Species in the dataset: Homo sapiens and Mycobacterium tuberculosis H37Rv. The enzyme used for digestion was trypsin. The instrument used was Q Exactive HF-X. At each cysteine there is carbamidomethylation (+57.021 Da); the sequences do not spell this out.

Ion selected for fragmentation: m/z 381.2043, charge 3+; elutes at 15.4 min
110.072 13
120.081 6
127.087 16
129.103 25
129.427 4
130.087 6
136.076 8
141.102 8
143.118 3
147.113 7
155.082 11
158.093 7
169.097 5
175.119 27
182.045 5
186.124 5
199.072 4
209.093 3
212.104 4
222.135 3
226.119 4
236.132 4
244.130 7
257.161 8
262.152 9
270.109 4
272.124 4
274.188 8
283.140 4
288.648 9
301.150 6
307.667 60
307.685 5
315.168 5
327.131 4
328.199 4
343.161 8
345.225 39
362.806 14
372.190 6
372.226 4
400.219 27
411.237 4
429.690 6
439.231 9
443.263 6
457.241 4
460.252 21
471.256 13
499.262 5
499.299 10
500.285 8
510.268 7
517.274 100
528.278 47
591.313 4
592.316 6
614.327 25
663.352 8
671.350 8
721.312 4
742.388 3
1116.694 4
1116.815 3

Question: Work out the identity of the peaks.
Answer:
- 127.087: int. GP-CO
- 155.082: int. GP
- 158.093: y1-NH3+
- 175.119: y1+
- 212.104: int. GPG
- 226.119: b2-H2O+
- 236.132: b5++
- 244.130: b2+
- 257.161: y2-NH3+
- 270.109: int. PGD
- 272.124: int. DGV
- 274.188: y2+
- 283.140: b3-H2O+
- 301.150: b3+
- 307.667: y6++
- 327.131: int. GPGD
- 328.199: y3-NH3+
- 343.161: int. DGVA
- 345.225: y3+
- 372.226: a4+
- 400.219: b4+
- 443.263: a5+
- 460.252: y4+
- 471.256: b5+
- 499.262: y5-H2O+
- 500.285: a6+
- 510.268: b6-H2O+
- 517.274: y5+
- 528.278: b6+
- 614.327: y6+
- 671.350: y7+
- 742.388: y8+

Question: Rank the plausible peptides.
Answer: KDGVAGPGDAVR 0.99